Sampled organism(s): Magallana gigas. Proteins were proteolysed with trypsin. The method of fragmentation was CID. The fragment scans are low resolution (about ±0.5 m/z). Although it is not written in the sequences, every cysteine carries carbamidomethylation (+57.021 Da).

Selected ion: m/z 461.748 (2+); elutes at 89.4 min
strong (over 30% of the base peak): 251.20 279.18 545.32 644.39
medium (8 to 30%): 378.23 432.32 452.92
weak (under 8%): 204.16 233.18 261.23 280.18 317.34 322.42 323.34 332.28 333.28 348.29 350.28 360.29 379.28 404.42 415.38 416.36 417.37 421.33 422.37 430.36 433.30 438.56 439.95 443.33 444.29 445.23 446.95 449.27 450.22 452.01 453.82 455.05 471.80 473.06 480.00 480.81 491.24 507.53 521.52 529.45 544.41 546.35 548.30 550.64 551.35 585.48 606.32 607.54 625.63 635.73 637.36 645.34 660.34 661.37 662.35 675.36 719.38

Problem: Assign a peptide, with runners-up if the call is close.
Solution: DYVLDLGK
Assignment confidence: firm, 99%

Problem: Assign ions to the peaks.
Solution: 317.34 y3; 432.32 y4; 545.32 y5; 644.39 y6; 279.18 b2; 378.23 b3; 491.24 b4; 360.29 b3-18; 251.20 a2; 452.92 prec-18^2; 379.28 b3 iso1; 433.30 y4 iso1; 546.35 y5 iso1; 645.34 y6 iso1

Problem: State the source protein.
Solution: Ig-like domain-containing protein (A0A8W8KSR3), residues 191 to 198; the same sequence is also encoded elsewhere (other genes: 1).

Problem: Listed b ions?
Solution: b2, b3 and b4.

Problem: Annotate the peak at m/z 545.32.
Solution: The ion y5 accounts for m/z 545.32: the last 5 residues (LDLGK), charge 1+.

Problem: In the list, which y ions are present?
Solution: y3, y4, y5 and y6.